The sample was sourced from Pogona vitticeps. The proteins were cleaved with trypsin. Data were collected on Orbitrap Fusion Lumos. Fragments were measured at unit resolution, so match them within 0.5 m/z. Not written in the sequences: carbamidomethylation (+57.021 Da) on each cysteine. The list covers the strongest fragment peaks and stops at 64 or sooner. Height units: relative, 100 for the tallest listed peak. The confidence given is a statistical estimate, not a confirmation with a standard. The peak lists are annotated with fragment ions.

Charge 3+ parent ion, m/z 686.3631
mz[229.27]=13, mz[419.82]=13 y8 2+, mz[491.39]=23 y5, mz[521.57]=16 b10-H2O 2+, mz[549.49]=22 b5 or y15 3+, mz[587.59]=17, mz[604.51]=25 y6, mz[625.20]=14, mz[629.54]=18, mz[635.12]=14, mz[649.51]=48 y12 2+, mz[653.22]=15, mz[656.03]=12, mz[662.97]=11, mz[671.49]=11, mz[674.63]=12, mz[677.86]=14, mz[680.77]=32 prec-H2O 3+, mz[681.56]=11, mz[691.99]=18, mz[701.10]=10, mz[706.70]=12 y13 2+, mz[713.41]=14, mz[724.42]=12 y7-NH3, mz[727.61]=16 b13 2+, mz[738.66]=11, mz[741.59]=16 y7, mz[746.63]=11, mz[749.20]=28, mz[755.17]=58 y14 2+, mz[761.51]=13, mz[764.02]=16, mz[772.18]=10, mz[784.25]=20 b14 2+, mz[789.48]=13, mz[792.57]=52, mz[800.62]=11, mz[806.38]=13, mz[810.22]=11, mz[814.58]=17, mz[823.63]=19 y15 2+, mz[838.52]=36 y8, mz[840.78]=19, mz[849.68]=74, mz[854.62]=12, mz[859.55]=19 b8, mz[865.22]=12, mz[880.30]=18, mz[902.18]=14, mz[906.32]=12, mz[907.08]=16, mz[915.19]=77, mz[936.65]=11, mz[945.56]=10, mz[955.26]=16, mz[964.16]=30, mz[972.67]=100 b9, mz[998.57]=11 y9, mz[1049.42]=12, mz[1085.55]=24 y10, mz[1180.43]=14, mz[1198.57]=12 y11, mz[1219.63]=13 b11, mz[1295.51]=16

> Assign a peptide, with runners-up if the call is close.
ALINHPNVISCPHLGASTR
Reliability: 0.99